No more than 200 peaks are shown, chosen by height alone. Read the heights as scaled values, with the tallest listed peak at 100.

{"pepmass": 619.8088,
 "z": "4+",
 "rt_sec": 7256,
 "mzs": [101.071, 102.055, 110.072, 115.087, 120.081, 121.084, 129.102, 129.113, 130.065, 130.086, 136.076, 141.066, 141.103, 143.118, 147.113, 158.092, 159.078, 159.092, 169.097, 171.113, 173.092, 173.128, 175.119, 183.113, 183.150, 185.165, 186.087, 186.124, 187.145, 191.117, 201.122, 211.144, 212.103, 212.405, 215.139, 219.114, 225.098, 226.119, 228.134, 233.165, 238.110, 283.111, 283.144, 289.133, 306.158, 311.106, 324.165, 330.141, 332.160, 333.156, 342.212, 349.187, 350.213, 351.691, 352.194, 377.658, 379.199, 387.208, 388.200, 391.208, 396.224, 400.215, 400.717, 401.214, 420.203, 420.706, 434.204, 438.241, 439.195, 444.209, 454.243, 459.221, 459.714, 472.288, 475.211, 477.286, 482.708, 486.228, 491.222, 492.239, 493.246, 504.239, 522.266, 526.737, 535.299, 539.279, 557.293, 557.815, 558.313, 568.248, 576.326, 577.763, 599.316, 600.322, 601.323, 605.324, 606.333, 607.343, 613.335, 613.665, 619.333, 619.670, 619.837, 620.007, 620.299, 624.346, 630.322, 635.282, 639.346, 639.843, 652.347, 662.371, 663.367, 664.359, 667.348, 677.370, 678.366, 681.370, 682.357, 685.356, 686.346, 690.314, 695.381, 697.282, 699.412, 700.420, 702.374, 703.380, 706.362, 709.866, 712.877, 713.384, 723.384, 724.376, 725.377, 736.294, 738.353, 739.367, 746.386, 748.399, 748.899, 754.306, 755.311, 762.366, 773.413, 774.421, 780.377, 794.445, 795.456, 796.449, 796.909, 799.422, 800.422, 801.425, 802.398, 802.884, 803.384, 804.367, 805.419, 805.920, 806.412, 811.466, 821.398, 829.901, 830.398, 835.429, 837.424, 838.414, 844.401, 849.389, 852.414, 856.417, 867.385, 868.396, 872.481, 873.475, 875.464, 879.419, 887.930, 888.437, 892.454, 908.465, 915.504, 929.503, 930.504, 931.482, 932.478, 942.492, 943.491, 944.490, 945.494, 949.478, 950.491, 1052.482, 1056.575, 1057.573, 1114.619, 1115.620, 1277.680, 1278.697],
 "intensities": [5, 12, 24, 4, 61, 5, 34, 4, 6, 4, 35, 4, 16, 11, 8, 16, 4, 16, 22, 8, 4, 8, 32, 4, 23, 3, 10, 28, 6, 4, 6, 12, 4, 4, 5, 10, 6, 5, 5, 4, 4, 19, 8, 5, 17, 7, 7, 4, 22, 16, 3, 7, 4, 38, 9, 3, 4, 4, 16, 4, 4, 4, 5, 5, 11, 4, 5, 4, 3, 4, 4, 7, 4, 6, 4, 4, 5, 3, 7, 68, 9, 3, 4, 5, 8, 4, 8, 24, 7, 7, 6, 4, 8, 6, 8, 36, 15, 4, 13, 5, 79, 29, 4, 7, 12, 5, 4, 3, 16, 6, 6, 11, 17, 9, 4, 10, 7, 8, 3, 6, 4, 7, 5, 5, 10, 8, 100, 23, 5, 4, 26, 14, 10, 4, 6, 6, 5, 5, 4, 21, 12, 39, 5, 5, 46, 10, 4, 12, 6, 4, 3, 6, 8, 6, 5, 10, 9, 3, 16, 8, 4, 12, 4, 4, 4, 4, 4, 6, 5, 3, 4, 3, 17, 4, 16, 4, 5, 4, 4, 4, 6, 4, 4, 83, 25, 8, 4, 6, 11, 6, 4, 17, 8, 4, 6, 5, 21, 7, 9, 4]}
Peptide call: M[Oxidation]YKEEGLNAFYK[Carbamidomethyl]GVAPLWMR
Confidence: 0.90
PTMs: oxidation on M1 and carbamidomethylation on K12; Monoisotopic mass: 2475.2079 Da; Bond coverage: 18 of 19; Source protein: Solute carrier family 25 member 3 (Slc25a3, Q8VEM8); Location: 202-221; Species: Mus musculus; Measured neutral mass: 2475.206 Da; Stretches of unproven order: M1-Y2
Fragment annotation:
175.119 y1
306.158 y2
492.239 y3
605.324 y4
702.374 y5
351.691 y5^2+
773.413 y6
387.208 y6^2+
872.481 y7
929.503 y8
1114.619 y9
557.815 y9^2+
1277.680 y10
639.346 y10^2+
712.877 y11^2+
748.399 y12^2+
805.419 y13^2+
311.106 b2
439.195 b3
568.248 b4
697.282 b5
754.306 b6
377.658 b6^2+
867.385 b7
434.204 b7^2+
491.222 b8^2+
1052.482 b9
526.737 b9^2+
852.414 b14^2+
887.930 b15^2+
158.092 y1-NH3
289.133 y2-NH3
475.211 y3-NH3
238.110 y3-NH3^2+
685.356 y5-NH3
796.909 y13-NH3^2+
690.314 b6-CH4SO
736.294 b6-H2O
849.389 b7-H2O
482.708 b8-NH3^2+
879.419 b15-NH3^2+
283.111 a2
141.103 int AP-CO
143.118 int GL-CO
169.097 int AP
171.113 int GL
183.150 int PL-CO
186.087 int NA
191.117 int AF-CO
211.144 int PL
219.114 int AF
228.134 int LN
333.156 int NAF
342.212 int K[Carbamidomethyl]GV
349.187 int YK[Carbamidomethyl]
444.209 int KEEG
102.055 imm(E)
120.081 imm(F)
129.113 imm(R)
136.076 imm(Y)
159.092 imm(W)
121.084 imm(F) M+1
352.194 y5^2+ M+1
493.246 y3 M+1
558.313 y9^2+ M+1
639.843 y10^2+ M+1
703.380 y5 M+1
713.384 y11^2+ M+1
748.899 y12^2+ M+1
755.311 b6 M+1
774.421 y6 M+1
805.920 y13^2+ M+1
868.396 b7 M+1
888.437 b15^2+ M+1
930.504 y8 M+1
1115.620 y9 M+1

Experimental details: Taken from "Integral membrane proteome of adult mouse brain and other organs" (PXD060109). The material is from Mus musculus. Experimental condition: genotype: wild type; material: heart; extract: integral membrane fraction (carbonate-extracted); time: adult. The digest was prepared with trypsin.